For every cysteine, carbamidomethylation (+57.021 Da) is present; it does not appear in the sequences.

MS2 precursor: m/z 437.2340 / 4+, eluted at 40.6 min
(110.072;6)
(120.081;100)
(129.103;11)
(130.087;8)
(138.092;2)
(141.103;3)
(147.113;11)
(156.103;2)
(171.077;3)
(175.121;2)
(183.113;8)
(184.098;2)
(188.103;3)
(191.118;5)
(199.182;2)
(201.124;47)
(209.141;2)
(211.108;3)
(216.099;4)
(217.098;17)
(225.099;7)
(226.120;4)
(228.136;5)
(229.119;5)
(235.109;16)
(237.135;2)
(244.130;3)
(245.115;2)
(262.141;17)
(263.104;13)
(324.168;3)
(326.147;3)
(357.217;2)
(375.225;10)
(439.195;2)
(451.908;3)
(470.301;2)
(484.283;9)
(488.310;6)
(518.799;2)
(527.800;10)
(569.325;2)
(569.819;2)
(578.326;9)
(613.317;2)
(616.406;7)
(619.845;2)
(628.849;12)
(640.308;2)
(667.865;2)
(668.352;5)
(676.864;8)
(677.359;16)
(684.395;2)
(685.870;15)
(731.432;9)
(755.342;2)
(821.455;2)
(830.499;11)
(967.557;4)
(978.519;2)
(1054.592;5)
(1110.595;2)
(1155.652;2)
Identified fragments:
ion	m/z
y1	147.113
y2	262.141
y3	375.225
y4	488.310
y5	616.406
y6	731.432
y7	830.499
y8	967.557
y8²⁺	484.283
y9	1054.592
y9²⁺	527.800
y10²⁺	578.326
y11²⁺	628.849
y12²⁺	685.870
b2	263.104
y1-H2O	129.103
y1-NH3	130.087
y2-H2O	244.130
y2-NH3	245.115
y3-H2O	357.217
y4-H2O	470.301
y9-H2O²⁺	518.799
y11-H2O²⁺	619.845
y12-H2O²⁺	676.864
y12-NH3²⁺	677.359
a2	235.109
internal-NT-CO	188.103
internal-DL-CO	201.124
internal-HV-CO	209.141
internal-NT	216.099
internal-SH	225.099
internal-LN	228.136
internal-DL	229.119
internal-HV	237.135
internal-SHV	324.168
internal-TSH	326.147
internal-SHVD	439.195
Imm-H	110.072
Imm-F	120.081
Top hit: FDLNTTSHVDKLLDK
Confidence: confident, 99%
Calculated monoisotopic mass: 1744.8996 Da | Matched intensity: 83% | Source protein: Serine/threonine-protein phosphatase 6 regulatory subunit 2 (PPP6R2, O75170) | Location: 5-19 | Species: Homo sapiens | Observed mass: 1744.907 Da

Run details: Sample: Homo sapiens. Proteins were subjected to digestion with trypsin. The technique used to fragment the peptides was HCD.